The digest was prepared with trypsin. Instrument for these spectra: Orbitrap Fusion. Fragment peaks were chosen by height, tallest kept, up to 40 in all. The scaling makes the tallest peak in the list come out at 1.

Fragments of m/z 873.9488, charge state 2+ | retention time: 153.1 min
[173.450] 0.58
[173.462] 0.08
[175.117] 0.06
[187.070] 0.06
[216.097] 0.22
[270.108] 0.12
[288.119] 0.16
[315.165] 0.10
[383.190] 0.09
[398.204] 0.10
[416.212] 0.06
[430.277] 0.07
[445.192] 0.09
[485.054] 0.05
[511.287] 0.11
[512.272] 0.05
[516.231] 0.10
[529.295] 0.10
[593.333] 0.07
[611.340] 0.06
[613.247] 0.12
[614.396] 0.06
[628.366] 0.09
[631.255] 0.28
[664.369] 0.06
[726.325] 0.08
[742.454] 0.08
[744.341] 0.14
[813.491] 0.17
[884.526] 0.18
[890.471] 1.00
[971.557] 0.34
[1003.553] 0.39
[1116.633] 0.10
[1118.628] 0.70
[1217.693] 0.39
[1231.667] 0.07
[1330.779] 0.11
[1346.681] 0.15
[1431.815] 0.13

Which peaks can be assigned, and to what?
175.117 -> y1, 593.333 -> y5, 664.369 -> y6, 890.471 -> y8, 1003.553 -> y9, 1116.633 -> y10, 1231.667 -> y11, 1346.681 -> y12, 187.070 -> b2, 288.119 -> b3, 516.231 -> b5, 631.255 -> b6, 744.341 -> b7, 270.108 -> b3-H2O, 383.190 -> b4-H2O, 613.247 -> b6-H2O, 726.325 -> b7-H2O, 445.192 -> TLDD internal

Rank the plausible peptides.
GETLDDILPEAFATVR, 0.99

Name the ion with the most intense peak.
Ion y8 is the peak at m/z 890.471: the last 8 residues (PEAFATVR), charge 1+.

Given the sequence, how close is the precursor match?
m/z (calc) = 873.9491; error = -0.3 ppm.